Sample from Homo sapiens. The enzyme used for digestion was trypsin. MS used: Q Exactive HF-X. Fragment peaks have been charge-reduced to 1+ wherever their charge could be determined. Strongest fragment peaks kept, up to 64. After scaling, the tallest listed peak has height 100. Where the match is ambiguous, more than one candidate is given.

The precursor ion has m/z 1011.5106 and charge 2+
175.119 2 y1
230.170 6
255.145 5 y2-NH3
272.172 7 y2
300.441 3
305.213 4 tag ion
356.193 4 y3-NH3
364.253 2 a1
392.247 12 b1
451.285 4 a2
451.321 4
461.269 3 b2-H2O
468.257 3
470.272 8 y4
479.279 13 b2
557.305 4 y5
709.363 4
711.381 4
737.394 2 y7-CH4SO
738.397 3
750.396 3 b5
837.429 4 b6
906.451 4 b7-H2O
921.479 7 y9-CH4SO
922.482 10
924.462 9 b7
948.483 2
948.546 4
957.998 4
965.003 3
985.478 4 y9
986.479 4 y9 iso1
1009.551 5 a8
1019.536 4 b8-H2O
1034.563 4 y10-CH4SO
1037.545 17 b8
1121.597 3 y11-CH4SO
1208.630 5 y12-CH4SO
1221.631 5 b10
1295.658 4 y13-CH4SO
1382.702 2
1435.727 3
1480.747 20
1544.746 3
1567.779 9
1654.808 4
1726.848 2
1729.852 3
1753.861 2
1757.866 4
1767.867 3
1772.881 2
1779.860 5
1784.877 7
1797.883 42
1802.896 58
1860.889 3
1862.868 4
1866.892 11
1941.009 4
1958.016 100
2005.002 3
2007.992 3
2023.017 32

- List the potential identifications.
  (+304.21)-SSPSSSSLPSPM(+15.99)SPTPR (high, 85%); alternatively (+304.21)-SSPSSSSLPSP(+15.99)MSPTPR (very low, 10%)
The peaks do not settle the modification site.